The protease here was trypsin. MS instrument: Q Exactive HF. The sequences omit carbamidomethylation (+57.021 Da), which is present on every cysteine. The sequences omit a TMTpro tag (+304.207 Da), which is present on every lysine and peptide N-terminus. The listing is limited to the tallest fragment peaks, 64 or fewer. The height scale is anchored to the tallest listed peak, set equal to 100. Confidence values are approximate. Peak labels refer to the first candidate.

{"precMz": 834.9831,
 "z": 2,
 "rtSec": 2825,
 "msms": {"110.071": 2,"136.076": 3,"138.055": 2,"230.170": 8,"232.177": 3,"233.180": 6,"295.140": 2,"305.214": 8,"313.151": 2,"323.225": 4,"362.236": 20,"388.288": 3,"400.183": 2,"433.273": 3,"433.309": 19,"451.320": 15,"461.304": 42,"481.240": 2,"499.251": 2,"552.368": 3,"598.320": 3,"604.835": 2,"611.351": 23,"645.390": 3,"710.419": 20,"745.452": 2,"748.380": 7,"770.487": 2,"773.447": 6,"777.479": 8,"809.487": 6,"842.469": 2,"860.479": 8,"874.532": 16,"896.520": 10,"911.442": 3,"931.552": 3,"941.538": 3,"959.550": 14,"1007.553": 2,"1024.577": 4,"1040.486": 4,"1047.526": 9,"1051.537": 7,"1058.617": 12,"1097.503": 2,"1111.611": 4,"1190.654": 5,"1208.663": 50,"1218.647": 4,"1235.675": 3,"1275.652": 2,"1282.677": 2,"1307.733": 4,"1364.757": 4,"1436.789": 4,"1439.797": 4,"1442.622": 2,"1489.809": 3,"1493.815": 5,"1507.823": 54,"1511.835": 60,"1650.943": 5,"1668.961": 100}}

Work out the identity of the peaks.
451.320 = y(1) +K, 611.351 = y(2) +C, 710.419 = y(3) +V, 809.487 = y(4) +V, 896.520 = y(5) +S, 1024.577 = y(6) +Q, 1111.611 = y(7) +S, 1208.663 = y(8) +P, 604.835 = y(8)^2, 1307.733 = y(9) +V, 362.236 = b(1) +G, 461.304 = b(2) +V, 645.390 = b(4) +PS, 773.447 = b(5) +Q, 860.479 = b(6) +S, 959.550 = b(7) +V, 1058.617 = b(8) +V, 1218.647 = b(9) +C, 1007.553 = y(6)-NH3, 1190.654 = y(8)-H2O, 842.469 = b(6)-H2O, 941.538 = b(7)-H2O, 433.309 = a(2), 745.452 = a(5), 931.552 = a(7), 1668.961 = precursor, 295.140 = internal PSQ-H2O, 313.151 = internal PSQ, 400.183 = internal PSQS, 499.251 = internal PSQSV, 598.320 = internal PSQSVV, 305.214 = whole tag

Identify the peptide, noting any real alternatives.
GVPSQSVVCK (prob. 0.99)

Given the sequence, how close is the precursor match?
The mass error is -0.6 ppm, as the calculated m/z is 834.9836.

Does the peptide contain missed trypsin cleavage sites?
No.